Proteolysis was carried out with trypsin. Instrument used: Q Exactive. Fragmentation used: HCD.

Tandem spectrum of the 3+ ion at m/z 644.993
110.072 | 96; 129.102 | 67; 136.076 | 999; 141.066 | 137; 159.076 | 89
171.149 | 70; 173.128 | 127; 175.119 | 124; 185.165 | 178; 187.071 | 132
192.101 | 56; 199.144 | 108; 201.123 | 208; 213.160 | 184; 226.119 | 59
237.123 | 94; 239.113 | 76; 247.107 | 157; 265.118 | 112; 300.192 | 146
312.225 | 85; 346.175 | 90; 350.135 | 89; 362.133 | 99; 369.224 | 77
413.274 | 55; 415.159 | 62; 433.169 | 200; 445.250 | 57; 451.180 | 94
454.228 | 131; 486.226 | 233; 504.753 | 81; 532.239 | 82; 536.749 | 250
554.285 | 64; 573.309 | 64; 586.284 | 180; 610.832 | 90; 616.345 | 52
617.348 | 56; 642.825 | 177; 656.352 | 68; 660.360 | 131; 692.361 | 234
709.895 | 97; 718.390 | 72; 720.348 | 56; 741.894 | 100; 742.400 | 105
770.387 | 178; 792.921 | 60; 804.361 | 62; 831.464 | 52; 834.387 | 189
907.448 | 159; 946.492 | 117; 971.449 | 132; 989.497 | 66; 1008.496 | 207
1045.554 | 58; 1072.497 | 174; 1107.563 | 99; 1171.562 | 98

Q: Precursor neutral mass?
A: 1931.957 Da. Working: subtract the proton mass 1.00728 from the m/z, then multiply by 3.

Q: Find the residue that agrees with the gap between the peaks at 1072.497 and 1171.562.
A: The gap amounts to 99.065; the matching residue is valine (V) at residue mass 99.068.

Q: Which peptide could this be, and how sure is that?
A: ADYTVVIVTHNM(+15.99)QQAAR (prob. 99%)

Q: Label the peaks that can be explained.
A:
m/z 136.076: Imm-Y
m/z 536.749: y9^2
m/z 692.361: y12^2
m/z 486.226: y8^2
m/z 201.123: int. TV
m/z 1008.496: y9-64
m/z 433.169: b4-18
m/z 834.387: y7
m/z 213.160: int. VI
m/z 586.284: y10^2
m/z 770.387: y7-64
m/z 185.165: int. VI-28
m/z 642.825: y11^2
m/z 1072.497: y9
m/z 907.448: y8-64
m/z 247.107: int. YT-18
m/z 300.192: int. TVV
m/z 187.071: b2
m/z 971.449: y8
m/z 660.360: y12-64^2
m/z 454.228: y8-64^2
m/z 173.128: int. TV-28
m/z 175.119: y1
m/z 265.118: int. YT
m/z 199.144: int. VV
m/z 742.400: y13^2 isotope
m/z 741.894: y13^2
m/z 1107.563: y10-64
m/z 1171.562: y10
m/z 709.895: y13-64^2
m/z 110.072: Imm-H
m/z 451.180: b4
m/z 237.123: int. YT-28
m/z 610.832: y11-64^2
m/z 350.135: b3
m/z 159.076: a2
m/z 312.225: int. VVI
m/z 532.239: b5-18
m/z 504.753: y9-64^2
m/z 239.113: int. TH
m/z 171.149: int. VV-28
m/z 573.309: y5
m/z 554.285: y10-64^2
m/z 445.250: y4
m/z 720.348: y6
m/z 413.274: int. TVVI

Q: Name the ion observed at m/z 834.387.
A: mz=834.387; ion=y7; description=the last 7 residues (NMQQAAR), charge 1+

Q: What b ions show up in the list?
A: b2, b3 and b4.

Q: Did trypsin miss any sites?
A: None were missed.

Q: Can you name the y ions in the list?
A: y1, y4, y5, y6, y7, y8, y9, y10, y11, y12 and y13.